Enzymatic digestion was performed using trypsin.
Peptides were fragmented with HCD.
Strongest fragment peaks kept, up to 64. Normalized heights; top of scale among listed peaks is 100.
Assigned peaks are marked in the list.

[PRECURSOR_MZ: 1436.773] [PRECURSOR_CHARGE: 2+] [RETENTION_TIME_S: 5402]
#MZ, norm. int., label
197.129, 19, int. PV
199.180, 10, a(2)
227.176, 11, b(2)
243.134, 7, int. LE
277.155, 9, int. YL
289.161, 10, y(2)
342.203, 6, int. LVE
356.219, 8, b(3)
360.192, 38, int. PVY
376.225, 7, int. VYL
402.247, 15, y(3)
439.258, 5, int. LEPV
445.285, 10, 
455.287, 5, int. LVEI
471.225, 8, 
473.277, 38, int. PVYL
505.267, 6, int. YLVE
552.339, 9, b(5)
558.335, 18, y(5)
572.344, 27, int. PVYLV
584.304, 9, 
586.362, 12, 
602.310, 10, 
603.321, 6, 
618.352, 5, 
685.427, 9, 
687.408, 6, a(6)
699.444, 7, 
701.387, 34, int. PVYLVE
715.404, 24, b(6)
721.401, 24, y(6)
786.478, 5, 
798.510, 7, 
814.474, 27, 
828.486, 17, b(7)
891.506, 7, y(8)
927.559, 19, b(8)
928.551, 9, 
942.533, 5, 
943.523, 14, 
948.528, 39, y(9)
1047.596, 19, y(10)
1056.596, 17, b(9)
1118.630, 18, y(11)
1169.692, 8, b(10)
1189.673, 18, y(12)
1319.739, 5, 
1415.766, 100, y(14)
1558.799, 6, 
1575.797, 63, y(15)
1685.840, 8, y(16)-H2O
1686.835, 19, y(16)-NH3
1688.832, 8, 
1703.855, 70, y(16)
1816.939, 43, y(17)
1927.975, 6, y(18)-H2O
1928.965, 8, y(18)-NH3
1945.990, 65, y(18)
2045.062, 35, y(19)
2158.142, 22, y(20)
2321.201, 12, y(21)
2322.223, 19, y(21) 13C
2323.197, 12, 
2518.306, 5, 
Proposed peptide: LLEPVYLVEIQC[+57.0215]PEAAVGGIYGVLNR (prob. 99%)
Elemental formula: C131H210N32O38S
Calculated mass: 2871.5205 Da
Bond coverage: 19 of 25